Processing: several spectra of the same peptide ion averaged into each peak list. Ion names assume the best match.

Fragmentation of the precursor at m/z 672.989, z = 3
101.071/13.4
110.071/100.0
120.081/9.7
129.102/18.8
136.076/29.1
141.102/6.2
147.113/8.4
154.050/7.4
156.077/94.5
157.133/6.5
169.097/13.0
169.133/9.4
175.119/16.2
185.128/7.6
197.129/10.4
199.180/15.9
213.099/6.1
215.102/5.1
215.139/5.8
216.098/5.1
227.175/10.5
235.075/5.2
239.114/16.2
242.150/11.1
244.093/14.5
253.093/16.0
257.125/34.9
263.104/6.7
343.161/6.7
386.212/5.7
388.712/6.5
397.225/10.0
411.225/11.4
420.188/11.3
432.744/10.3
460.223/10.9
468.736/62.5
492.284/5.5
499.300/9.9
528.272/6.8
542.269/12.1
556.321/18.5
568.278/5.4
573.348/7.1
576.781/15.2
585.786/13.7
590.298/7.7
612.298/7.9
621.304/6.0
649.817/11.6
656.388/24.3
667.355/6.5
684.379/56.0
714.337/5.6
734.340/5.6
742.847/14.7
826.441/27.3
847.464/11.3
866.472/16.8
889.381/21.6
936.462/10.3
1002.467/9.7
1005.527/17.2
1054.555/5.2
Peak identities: y_1 +H (156.08); y_2 +T (257.13); y_3 +Y (420.19); y_5 +GL (590.30); b_3 +RQT (386.21); b_4 +L (499.30); b_5 +G (556.32); b_6 +Q (684.38); b_7++ +H (411.23); b_8 +D (936.46); b_8++ (468.74); b_9++ +F (542.27); b_10++ +S (585.79); b_11++ +A (621.30); b_12++ +G (649.82); b_13++ +E (714.34); b_14++ +G (742.85); y_2-H2O (239.11); b_6-NH3 (667.36); b_8-NH3++ (460.22); b_10-H2O++ (576.78); b_11-H2O++ (612.30); b_14-NH3++ (734.34); a_6 (656.39); int(TL-H2O) (197.13); int(TL) (215.14); int(SAG) (216.10); int(GEG) (244.09); int(HD) (253.09); int(DF) (263.10); imm(Q) (101.07); imm(H) (110.07); imm(F) (120.08); imm(Y) (136.08)
Likeliest peptide: RQTLGQHDFSAGEGLYTH, 99%
PTMs: none
Calculated mass: 2015.9450 Da
Share of listed intensity explained: 68%
Source protein: Aspartate--ammonia ligase (asnA, P00963)

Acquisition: Organism(s): Escherichia coli. Which fragmentation method? HCD.